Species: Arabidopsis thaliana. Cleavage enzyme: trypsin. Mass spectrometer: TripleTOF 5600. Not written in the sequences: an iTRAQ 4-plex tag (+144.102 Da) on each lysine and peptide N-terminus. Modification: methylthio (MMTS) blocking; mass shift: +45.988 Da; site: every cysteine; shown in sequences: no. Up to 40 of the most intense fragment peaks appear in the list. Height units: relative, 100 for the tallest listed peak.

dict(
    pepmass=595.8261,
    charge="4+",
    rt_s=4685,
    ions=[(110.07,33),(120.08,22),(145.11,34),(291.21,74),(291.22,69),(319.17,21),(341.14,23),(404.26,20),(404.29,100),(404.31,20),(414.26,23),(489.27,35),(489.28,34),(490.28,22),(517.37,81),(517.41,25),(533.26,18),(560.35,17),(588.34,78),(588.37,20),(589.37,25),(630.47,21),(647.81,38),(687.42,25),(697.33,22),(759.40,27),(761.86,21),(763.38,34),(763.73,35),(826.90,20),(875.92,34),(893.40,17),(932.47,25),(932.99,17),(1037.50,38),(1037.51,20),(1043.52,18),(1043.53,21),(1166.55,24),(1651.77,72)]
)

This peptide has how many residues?
Residues: 16.

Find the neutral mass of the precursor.
2379.275 Da; that is (m/z − 1.00728) times 4.

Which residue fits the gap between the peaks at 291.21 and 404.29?
The gap equals 113.08 and corresponds to leucine or isoleucine (L/I), which has a residue mass of 113.08.

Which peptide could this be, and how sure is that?
IKNECDEQVEEVLLLK, 0.99

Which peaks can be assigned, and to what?
y1 = 291.21, y2 = 404.29, y3 = 517.37, y4 = 630.47, b6 = 1037.50, b7 = 1166.55, b8^2 = 647.81, b9^2 = 697.33, b10^2 = 761.86, b11 = 1651.77, b12^2 = 875.92, b13^2 = 932.47